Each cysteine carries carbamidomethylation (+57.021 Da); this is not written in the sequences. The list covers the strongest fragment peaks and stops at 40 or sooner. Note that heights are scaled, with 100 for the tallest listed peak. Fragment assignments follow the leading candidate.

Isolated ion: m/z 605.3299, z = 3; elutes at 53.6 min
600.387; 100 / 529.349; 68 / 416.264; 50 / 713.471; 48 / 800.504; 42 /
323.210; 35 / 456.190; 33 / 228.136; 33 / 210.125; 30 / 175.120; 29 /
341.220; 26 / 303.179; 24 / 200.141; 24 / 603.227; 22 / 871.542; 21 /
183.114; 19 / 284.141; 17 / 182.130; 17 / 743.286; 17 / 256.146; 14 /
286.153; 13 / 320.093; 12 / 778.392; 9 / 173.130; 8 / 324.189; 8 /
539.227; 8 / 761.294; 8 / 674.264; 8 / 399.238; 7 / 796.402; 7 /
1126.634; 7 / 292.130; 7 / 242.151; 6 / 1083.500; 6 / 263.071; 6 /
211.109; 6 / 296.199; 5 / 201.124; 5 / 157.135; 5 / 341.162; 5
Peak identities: 175.120 y1 +R, 303.179 y2 +Q, 416.264 y3 +L, 529.349 y4 +L, 600.387 y5 +A, 713.471 y6 +L, 800.504 y7 +S, 871.542 y8 +A, 228.136 b2 +QV, 341.220 b3 +I, 796.402 b7, 286.153 y2-NH3, 399.238 y3-NH3, 1126.634 y11-CH4SO, 210.125 b2-H2O, 211.109 b2-NH3, 323.210 b3-H2O, 778.392 b7-H2O, 1083.500 b10-H2O, 200.141 a2, 173.130 internal SL-CO, 183.114 internal SL-H2O, 201.124 internal SL, 242.151 internal LQ, 256.146 internal PW-CO, 263.071 internal DM[Oxidation], 284.141 internal PW, 320.093 internal GDM[Oxidation], 341.162 internal PWG, 456.190 internal PWGD, 603.227 internal PWGDM[Oxidation], 674.264 internal PWGDM[Oxidation]A
Suggested sequence: QVIPWGDM[Oxidation]ASLALLQR, 0.99
Molecular formula: C81H132N22O23S
Precursor mass error: +6.7 ppm
Matched intensity: 91%

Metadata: The sample was obtained from Homo sapiens. Fragmentation by HCD.